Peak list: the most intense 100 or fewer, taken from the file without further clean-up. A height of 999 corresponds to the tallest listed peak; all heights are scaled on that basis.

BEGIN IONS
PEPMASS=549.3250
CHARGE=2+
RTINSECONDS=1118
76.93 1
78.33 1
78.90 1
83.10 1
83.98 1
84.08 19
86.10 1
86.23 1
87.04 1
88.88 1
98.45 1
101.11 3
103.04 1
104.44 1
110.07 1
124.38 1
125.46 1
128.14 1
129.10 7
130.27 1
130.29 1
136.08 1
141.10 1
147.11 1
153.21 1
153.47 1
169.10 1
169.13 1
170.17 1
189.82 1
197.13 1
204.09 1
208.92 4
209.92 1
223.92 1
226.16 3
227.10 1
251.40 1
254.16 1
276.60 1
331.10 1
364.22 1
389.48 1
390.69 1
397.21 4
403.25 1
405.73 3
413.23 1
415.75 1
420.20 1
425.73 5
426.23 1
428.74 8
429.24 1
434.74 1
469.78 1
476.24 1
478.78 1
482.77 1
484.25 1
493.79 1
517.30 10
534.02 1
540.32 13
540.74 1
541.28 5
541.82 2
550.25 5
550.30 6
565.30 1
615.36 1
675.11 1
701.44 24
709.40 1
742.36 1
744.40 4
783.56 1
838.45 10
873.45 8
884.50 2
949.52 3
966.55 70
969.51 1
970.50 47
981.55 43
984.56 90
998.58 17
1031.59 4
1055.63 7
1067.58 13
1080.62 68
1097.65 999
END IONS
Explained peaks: [(1097.65, "precursor+"), (966.55, "b8+"), (981.55, "y8-NH3+"), (701.44, "y5+"), (84.08, "imm K-NH3"), (998.58, "y8+"), (540.32, "precursor-H2O++"), (838.45, "b7+"), (397.21, "b4+"), (949.52, "b8-NH3+"), (101.11, "imm K"), (884.50, "y7-NH3+"), (169.13, "a2+"), (86.10, "imm L/I"), (709.40, "b6+"), (197.13, "b2+"), (415.75, "y6++")]
Proposed sequence: VPAERREKL 0.90
Modified residues: none
Formula: C47H84N16O14
Mass error: +0.1 ppm
Explained intensity: 79%
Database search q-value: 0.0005
Organism: Homo sapiens
Another precursor seems to contribute: KPEEQRQAL/2 at m/z 549.80, with b2+ 226.16, y5+ 615.36, y6+ 744.40, y7+ 873.45, y8+ 970.50

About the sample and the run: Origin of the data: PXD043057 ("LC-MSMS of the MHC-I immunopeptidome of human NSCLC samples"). The sample was sourced from Homo sapiens. Sample conditions: material: lung tumor tissue; clinical group: non-small cell lung carcinoma; extract: MHC class I immunoprecipitation (W6/32), eluted peptides. Digestion protocol: none (no protease). What were the spectra measured on? orbitrap.